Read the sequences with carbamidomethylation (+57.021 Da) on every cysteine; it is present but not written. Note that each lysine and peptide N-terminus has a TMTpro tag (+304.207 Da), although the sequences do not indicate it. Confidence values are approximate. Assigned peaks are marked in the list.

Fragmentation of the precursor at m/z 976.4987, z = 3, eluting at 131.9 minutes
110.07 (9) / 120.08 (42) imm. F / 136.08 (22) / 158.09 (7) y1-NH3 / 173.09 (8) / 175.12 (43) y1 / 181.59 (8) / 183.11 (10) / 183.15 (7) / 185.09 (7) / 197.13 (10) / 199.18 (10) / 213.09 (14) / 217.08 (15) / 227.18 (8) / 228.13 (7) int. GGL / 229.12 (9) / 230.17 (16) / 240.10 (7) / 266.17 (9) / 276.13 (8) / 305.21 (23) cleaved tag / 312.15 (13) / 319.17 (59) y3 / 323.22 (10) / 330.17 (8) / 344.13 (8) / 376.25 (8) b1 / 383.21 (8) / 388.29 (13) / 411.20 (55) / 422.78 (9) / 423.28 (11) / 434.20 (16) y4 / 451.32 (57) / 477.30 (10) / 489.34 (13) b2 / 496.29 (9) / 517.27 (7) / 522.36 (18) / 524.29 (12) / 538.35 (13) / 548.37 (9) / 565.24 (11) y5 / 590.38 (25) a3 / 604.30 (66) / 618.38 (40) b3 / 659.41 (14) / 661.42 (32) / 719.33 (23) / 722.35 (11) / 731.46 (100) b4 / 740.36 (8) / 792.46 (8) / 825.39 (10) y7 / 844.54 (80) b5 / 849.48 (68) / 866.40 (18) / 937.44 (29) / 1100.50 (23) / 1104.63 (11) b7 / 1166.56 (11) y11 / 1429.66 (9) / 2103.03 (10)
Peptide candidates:
  AIELLMETAEVEQNGGLFIMN[+0.9840]GSR (0.99)
Modified residues: deamidation on N21; Calculated monoisotopic mass: 2926.4741 Da; Explained intensity: 40%; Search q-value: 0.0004; Source protein: Phosphorylated adapter RNA export protein (Phax, Q9JJT9); Residues: 249-272; Neutral mass: 2926.474 Da; Order not shown by the fragments: M6-E7, T8-Q13, N14-L17, F18-I19, G22-S23

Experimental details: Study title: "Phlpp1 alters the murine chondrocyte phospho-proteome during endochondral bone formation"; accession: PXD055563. Derived from Mus musculus. Sample conditions: material: chondrocytes; extract: total protein (unenriched); fraction: 03. Proteins were digested with trypsin. Instrument for these spectra: Orbitrap Fusion Lumos.